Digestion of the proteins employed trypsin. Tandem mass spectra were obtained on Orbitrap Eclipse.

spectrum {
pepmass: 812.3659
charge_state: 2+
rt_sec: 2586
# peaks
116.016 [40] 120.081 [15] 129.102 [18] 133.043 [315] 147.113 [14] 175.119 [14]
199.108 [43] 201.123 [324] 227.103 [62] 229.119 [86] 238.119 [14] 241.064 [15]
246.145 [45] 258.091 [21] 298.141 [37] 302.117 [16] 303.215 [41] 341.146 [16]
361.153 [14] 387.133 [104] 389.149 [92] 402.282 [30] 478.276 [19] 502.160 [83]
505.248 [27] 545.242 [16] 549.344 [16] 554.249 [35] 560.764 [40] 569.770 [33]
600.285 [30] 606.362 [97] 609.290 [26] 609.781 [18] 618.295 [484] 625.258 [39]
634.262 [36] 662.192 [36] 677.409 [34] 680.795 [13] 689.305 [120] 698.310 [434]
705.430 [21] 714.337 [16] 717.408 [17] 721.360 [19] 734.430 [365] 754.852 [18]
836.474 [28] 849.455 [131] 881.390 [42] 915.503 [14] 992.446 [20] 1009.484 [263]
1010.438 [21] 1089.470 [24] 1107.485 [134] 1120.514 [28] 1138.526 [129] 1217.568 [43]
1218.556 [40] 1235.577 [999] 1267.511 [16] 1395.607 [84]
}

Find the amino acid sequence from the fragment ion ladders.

Precursor m/z = 812.3659, charge = 2+, neutral mass = 1622.717 Da.

y series (read from the C-terminus; start 19.018, water plus a proton):
y1 147.113: +128.095 = K
y2 303.215: +156.102 = R
y3 402.282: +99.067 = V
y4 549.344: +147.062 = F
y 677.409: +128.065 = a gap that may be Q, or A + G (this step gives no order)
y 734.430: +57.021 = G
y 849.455: +115.025 = D
y 1009.484: +160.029 = C(+57.02)
y 1138.526: +129.042 = E
y 1235.577: +97.051 = P
y 1395.607: +160.030 = C(+57.02)
Intact peptide (MH+) less the final y ion: 228.12 = a gap that may be D + L/I, or E + V (this step gives no order)

b series, N-terminal residue first, counted from a proton (1.007):
b2 229.119: +228.112 = a gap that may be D + L/I, or E + V, or M + P (this step gives no order)
b3 389.149: +160.030 = C(+57.02)

That gives [228.112]C(+57.02)PEC(+57.02)DG[128.065]FVRK; these steps do not settle the rest.

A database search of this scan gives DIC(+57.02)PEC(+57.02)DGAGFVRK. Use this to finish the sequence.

- DI: calculated 228.111, observed 228.112
- AG: calculated 128.059, observed 128.065
The whole peptide comes to 1622.718 Da, against 1622.717 measured.

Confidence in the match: high
Peak identities:
120.081  immonium F
129.102  y1-H2O
133.043  immonium C(cam)
147.113  y1
199.108  internal PE-CO
201.123  a2
227.103  internal PE
229.119  b2
258.091  internal C(+57.02)P
303.215  y2
361.153  a3
387.133  internal C(+57.02)PE
389.149  b3
402.282  y3
502.160  internal PEC(+57.02)D
505.248  y9^2
549.344  y4
560.764  y10-H2O^2
569.770  y10^2
609.290  y11-H2O^2
609.781  y11-NH3^2
618.295  y11^2
677.409  y6
689.305  y12-H2O^2
698.310  y12^2
717.408  y7-NH3
734.430  y7
754.852  y13^2
849.455  y8
1009.484  y9
1120.514  y10-H2O
1138.526  y10
1217.568  y11-H2O
1218.556  y11-NH3
1235.577  y11
1395.607  y12